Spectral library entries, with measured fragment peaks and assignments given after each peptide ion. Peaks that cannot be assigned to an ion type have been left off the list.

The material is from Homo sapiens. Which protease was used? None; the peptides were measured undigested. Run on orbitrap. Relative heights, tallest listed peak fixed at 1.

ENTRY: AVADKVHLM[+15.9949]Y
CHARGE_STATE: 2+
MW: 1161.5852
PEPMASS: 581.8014
#,mass,Relative,annotation
1,84.0817,0.031,K-NH3 immonium
2,86.0970,0.098,L/I immonium
3,110.0715,0.038,H immonium
4,136.0758,0.078,Y immonium
5,143.1181,1.000,a2
6,159.0767,0.015,int. AD-CO
7,171.1131,0.463,b2
8,182.0817,0.045,y1
9,187.0718,0.021,int. AD
10,237.1356,0.024,int. VH
11,242.1509,0.035,b3
12,244.1306,0.017,int. DK
13,251.1505,0.039,int. HL
14,261.1284,0.040,int. LM[+15.9949]
15,265.1184,0.065,y2-CH4SO
16,329.1166,0.124,y2
17,350.2187,0.023,int. VHL
18,361.2053,0.017,b7^2+
19,414.2361,0.025,int. VADK
20,417.7461,0.014,b8^2+
21,442.2016,0.034,y3
22,497.2518,0.013,int. VHLM[+15.9949]
23,515.2631,0.040,y4-CH4SO
24,546.2843,0.018,y9^2+
25,566.3307,0.050,b6-H2O
26,579.2574,0.147,y4
27,584.3433,0.045,b6
28,678.3286,0.045,y5
29,693.4080,0.016,a7
30,721.4028,0.067,b7
31,742.4297,0.041,y6-CH4SO
32,806.4226,0.055,y6
33,834.4871,0.033,b8
34,857.4519,0.037,y7-CH4SO
35,921.4457,0.091,y7
36,928.4899,0.149,y8-CH4SO
37,974.4844,0.014,y8-H2O
38,992.4879,0.465,y8
//
ID confidence: firm, 99%

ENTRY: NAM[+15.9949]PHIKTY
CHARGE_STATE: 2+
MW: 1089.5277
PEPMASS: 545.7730
#,mass,Relative,annotation
1,84.0814,0.490,K-NH3 immonium
2,86.0973,0.358,L/I immonium
3,87.0560,0.203,a1
4,110.0717,0.275,H immonium
5,136.0764,0.584,Y immonium
6,158.0929,0.546,a2
7,182.0818,0.566,y1
8,186.0873,0.596,b2
9,207.1243,0.083,int. PH-CO
10,235.1195,0.708,int. PH
11,242.1860,0.089,int. IK
12,251.1519,0.067,int. HI
13,265.1211,0.058,y2-H2O
14,269.1246,0.250,b3-CH4SO
15,283.1276,0.407,y2
16,333.1232,0.372,b3
17,348.2032,0.133,int. PHI
18,411.2262,0.413,y3
19,476.2981,0.167,int. PHIK
20,524.3094,0.088,y4
21,567.2343,0.100,b5
22,577.3455,0.065,int. PHIKT
23,661.3650,0.111,y5
24,758.4171,1.000,y6
25,841.4602,0.099,y7-CH4SO
26,905.4493,0.109,y7
//
ID confidence: firm, 99%